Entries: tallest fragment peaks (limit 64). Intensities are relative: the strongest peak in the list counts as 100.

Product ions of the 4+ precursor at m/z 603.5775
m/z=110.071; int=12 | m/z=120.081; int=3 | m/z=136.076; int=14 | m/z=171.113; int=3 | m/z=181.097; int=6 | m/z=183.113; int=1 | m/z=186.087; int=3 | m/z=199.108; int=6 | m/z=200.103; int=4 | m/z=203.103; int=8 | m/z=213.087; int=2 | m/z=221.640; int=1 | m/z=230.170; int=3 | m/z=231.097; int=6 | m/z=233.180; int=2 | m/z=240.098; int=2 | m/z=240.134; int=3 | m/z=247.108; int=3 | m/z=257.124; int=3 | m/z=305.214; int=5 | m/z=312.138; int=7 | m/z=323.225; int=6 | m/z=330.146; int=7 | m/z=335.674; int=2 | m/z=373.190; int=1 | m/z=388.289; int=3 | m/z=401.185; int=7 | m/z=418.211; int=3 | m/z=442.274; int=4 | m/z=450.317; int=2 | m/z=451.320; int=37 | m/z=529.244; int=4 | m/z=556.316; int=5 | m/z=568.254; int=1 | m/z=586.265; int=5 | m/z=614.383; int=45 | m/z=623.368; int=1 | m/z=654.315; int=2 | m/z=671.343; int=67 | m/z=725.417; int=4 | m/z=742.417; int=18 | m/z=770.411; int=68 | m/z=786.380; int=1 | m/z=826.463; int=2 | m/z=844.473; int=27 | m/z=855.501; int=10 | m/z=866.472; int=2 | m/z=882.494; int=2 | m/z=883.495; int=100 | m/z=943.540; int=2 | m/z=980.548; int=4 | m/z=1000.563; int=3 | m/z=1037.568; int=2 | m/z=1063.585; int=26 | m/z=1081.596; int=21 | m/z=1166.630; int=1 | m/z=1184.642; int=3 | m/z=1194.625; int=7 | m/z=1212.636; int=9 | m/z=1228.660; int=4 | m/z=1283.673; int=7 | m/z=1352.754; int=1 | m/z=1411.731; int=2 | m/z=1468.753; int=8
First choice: [TMTpro]-HNDVIPTMAQGVTEYK[TMTpro] (99%)
PTMs: a TMTpro tag on the N-terminus and a TMTpro tag on K16 | Formula: C94[13C]14H173N23[15N]4O32S | Matched intensity: 92% | Protein match: [Pyruvate dehydrogenase (acetyl-transferring)] kinase isozyme 1, mitochondrial (Pdk1, Q63065) | Protein's organism: Rattus norvegicus | Residues the ladder does not order: T13-E14
Labelled peaks:
y1: 451.320
y2: 614.383
y4: 844.473
y5: 943.540
y6: 1000.563
b1: 442.274
b1++: 221.640
b2: 556.316
b3: 671.343
b4: 770.411
b5: 883.495
b6: 980.548
b7: 1081.596
b8: 1212.636
b9: 1283.673
b10: 1411.731
b11: 1468.753
y3-H2O: 725.417
y4-H2O: 826.463
b3-NH3: 654.315
b5-NH3: 866.472
b7-H2O: 1063.585
b8-H2O: 1194.625
a4: 742.417
a5: 855.501
a8: 1184.642
internal-PT-CO: 171.113
internal-PT-H2O: 181.097
internal-QG: 186.087
internal-PT: 199.108
internal-AQ: 200.103
internal-TE-CO: 203.103
internal-TE-H2O: 213.087
internal-TE: 231.097
internal-AQG: 257.124
internal-PTM-H2O: 312.138
internal-PTM: 330.146
internal-PTMA: 401.185
internal-PTMAQ: 529.244
internal-PTMAQG: 586.265
imm. H: 110.071
imm. Y: 136.076
intact tag: 305.214

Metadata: The material is from Rattus norvegicus. Experimental condition: material: hippocampus; time: aged (70 weeks old at start); tmt mix: ethanol gavage and water gavage rats; fraction: 1. The enzyme used for digestion was trypsin. The mass spectrometer used for acquisition was Q Exactive HF.